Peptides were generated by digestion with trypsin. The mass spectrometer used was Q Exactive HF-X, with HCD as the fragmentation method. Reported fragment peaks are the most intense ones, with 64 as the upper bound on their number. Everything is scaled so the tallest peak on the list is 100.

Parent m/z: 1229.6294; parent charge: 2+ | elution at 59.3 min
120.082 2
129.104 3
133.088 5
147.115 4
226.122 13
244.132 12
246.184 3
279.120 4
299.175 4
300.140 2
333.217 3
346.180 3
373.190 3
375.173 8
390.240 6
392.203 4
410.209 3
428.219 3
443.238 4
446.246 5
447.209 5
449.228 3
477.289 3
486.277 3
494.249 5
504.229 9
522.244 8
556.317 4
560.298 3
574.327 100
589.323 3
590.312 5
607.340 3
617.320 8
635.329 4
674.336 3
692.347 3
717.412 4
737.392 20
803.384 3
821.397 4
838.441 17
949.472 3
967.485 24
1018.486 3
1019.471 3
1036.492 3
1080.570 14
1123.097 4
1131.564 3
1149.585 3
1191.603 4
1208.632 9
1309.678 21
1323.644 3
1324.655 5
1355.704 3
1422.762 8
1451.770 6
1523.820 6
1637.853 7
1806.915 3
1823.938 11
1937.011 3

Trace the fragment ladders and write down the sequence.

The neutral mass of the precursor (m/z 1229.6294, 2+) is 2457.244 Da.

Reading the y ions from the C-terminus, with water plus a proton (19.018) as the start:
y1 147.115: +128.097 = K
y2 246.184: +99.069 = V
y3 333.217: +87.033 = S
y4 390.240: +57.023 = G
y6 574.327: +184.087 = possibly P + S (order not shown)
y7 737.392: +163.065 = Y
y8 838.441: +101.049 = T
y9 967.485: +129.044 = E
y10 1080.570: +113.085 = L/I
y11 1208.632: +128.062 = Q
y12 1309.678: +101.046 = T
y13 1422.762: +113.084 = L/I
y14 1523.820: +101.058 = T
y15 1637.853: +114.033 = N
y ion 1937.011: +299.158 = possibly L/I + W (order not shown)
Taking the last y ion from MH+ leaves 521.24 = an unread stretch

b ladder, starting at 1.007 for a proton, read from the N-terminus:
b ion 244.132: +243.125 = possibly D + K, or R + S (order not shown)
b ion 375.173: +131.041 = M
b ion 522.244: +147.071 = F
b ion 635.329: +113.085 = L/I
b ion 692.347: +57.018 = G
b ion 821.397: +129.050 = E
b ion 1036.492: +215.095 = possibly N + T, or Q + S (order not shown)
b ion 1149.585: +113.093 = L/I

These singly charged ions give only part of the sequence: {243.125}MFLGENTLTQLETY{184.087}GSVK. Leu and Ile weigh the same, so both are written L.

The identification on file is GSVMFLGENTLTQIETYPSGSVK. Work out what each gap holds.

GSV weighs 243.122, for the gap of 243.125.
PS weighs 184.085, for the gap of 184.087.
The peptide's calculated mass is 2457.210 Da.

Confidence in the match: 99%
Assigned peaks:
574.327	y6
967.485	y9
1309.678	y12
737.392	y7
838.441	y8
1080.570	y10
226.122	b3-18
244.132	b3
1823.938	y17
504.229	b5-18
1208.632	y11
1422.762	y13
617.320	b6-18
522.244	b5
375.173	b4
1637.853	y15
390.240	y4
1523.820	y14
494.249	a5
279.120	MF internal
556.317	y6-18
635.329	b6
147.115	y1
821.397	b8
1191.603	y11-17
392.203	MFL internal
129.104	y1-18
1131.564	b11-18
428.219	PSGSV internal
949.472	y9-18
674.336	b7-18
1036.492	b10
333.217	y3
803.384	b8-18
1937.011	y18
1018.486	b10-18
692.347	b7
1149.585	b11
1019.471	b10-17
246.184	y2
449.228	MFLG internal
120.082	imm F